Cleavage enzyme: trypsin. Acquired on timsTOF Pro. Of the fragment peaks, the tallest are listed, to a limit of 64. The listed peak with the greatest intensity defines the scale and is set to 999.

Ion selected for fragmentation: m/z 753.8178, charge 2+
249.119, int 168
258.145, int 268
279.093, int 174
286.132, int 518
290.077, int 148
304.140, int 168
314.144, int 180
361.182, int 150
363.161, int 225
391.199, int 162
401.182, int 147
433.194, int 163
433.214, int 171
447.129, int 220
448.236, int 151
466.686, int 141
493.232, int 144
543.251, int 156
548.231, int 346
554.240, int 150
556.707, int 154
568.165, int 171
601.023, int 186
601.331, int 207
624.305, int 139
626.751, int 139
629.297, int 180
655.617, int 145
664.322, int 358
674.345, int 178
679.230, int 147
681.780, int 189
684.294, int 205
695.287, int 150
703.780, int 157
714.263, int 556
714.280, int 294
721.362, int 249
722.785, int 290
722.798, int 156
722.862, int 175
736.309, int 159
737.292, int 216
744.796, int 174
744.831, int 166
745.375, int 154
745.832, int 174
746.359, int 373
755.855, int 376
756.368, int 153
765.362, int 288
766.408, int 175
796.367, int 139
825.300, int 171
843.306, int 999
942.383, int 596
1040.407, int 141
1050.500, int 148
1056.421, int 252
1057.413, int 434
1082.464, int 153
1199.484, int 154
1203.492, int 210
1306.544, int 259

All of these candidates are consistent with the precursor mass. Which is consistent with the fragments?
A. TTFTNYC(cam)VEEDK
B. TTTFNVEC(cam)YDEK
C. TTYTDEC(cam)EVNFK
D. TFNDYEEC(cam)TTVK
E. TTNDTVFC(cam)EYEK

Option B: TTTFNVEC(cam)YDEK.

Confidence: secure, 99%
Assignments: y4 at 554.24, y5 at 714.28, y6 at 843.31, y7 at 942.38, y8 at 1056.42, y9 at 1203.49, b6 at 664.32, y2-H2O at 258.15, y6-H2O at 825.30, b3-H2O at 286.13, b4-H2O at 433.21, b5-NH3 at 548.23, FNV internal at 361.18, TFN internal at 363.16, EC(cam)YD internal at 568.17